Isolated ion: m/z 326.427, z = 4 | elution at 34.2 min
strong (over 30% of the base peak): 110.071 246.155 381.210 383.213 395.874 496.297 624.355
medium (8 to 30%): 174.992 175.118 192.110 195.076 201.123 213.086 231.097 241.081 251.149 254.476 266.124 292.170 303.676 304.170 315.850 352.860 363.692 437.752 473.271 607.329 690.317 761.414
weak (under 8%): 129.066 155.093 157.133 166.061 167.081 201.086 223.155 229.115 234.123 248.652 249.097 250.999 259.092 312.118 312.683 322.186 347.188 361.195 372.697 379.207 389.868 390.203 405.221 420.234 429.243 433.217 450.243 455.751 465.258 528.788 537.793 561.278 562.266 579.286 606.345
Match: VEEALHQLHAR - almost certain
Elemental formula: C56H91N19O17
Explained intensity: 70%
Order not shown by the fragments: V1-E2
Fragment assignments: y6^2 = 381.21, y5 = 624.36, H immonium = 110.07, y4 = 496.30, y3 = 383.21, y2 = 246.16, y8^2 = 473.27, y5-17^2 = 304.17, y7^2 = 437.75, y1 = 175.12, y6^3 = 254.48, a2 = 201.12, y3^2 = 192.11, int(EE-18) = 241.08, int(HQ) = 266.12, int(LH) = 251.15, y6 = 761.41, int(EE-28) = 231.10, y8^3 = 315.85, y7^3 = 292.17, y5-17 = 607.33, int(ALH) = 322.19, int(LHQ) = 379.21, y9-18^2 = 528.79, int(ALHQ) = 450.24, y9^2 = 537.79, b2 = 229.12, y6-17^2 = 372.70, y7-17^2 = 429.24, int(EE) = 259.09, y5^2 = 312.68, int(LH-28) = 223.16, int(EA) = 201.09, y4^2 = 248.65

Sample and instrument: The specimen is from Homo sapiens. Fragmentation by HCD.